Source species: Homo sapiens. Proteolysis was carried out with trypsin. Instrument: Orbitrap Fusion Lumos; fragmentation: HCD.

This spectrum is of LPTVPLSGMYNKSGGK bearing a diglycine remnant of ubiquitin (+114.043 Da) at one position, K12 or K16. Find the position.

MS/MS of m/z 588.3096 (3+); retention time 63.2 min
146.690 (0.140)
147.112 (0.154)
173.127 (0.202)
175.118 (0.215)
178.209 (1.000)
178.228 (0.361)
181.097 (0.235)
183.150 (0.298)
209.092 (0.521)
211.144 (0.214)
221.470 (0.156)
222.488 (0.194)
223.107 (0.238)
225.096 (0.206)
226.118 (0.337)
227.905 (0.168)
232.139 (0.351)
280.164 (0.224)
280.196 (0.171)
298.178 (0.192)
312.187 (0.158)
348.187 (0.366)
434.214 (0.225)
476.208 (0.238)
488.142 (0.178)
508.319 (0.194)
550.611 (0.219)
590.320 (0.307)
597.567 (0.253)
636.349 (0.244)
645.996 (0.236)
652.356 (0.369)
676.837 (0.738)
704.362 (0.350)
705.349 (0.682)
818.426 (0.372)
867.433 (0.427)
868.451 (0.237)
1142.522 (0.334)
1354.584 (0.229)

It is on K12, making the peptide LPTVPLSGMYNK[GG]SGGK. Take y1+ at 147.112 and y4+ at 348.187: this evidence fits K12 and not K16.

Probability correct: 99%
Interpreted peaks:
147.112,y1+
183.150,a2+
211.144,b2+
280.164,PTV-H2O internal
298.178,PTV internal
312.187,b3+
348.187,y4+
434.214,y7++
508.319,b5+
550.611,y15+++
590.320,y5+
676.837,y12++
704.362,y6+
867.433,y7+
1142.522,y10+